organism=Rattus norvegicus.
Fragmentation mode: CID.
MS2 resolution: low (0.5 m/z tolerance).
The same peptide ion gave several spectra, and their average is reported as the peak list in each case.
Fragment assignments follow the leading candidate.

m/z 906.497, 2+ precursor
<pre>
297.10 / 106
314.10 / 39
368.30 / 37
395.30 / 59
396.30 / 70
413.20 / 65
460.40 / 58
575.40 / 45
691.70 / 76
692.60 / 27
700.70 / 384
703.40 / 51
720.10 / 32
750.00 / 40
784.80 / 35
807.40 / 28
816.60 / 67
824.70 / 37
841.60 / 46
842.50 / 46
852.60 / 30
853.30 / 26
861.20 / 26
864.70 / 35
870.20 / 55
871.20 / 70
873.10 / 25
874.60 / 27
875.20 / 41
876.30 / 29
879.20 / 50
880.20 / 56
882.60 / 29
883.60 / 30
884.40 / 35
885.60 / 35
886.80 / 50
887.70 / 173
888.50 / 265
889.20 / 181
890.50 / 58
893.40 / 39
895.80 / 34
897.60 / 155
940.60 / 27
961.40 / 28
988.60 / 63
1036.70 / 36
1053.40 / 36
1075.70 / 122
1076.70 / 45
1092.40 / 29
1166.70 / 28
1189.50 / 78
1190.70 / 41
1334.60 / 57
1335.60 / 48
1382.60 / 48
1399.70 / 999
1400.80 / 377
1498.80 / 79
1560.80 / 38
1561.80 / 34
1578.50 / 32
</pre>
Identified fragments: y13 = 1399.70 | y13++ = 700.70 | y13 M+1 = 1400.80 | y8 = 887.70 | p-H2O++ = 897.60 | y10 = 1075.70 | b3-NH3 = 297.10 | y14 = 1498.80 | b4-NH3 = 396.30 | y7 = 816.60 | b4 = 413.20 | y9 = 988.60 | b4-H2O = 395.30 | y4 = 460.40 | b13-H2O = 1334.60 | y6 = 703.40 | y5 = 575.40 | y10 M+1 = 1076.70 | y14++ = 750.00 | b3 = 314.10 | b15-H2O = 1560.80 | b8-NH3 = 807.40
Sequence: QGQVPLNSTALQDLISK
Assignment confidence: 99%
Could also be: -
Modified residues: none; Formula: C78H134N22O27; Intensity explained: 61%; Residues whose order the peaks leave open: Q1-Q3, P5-N7, L14-K17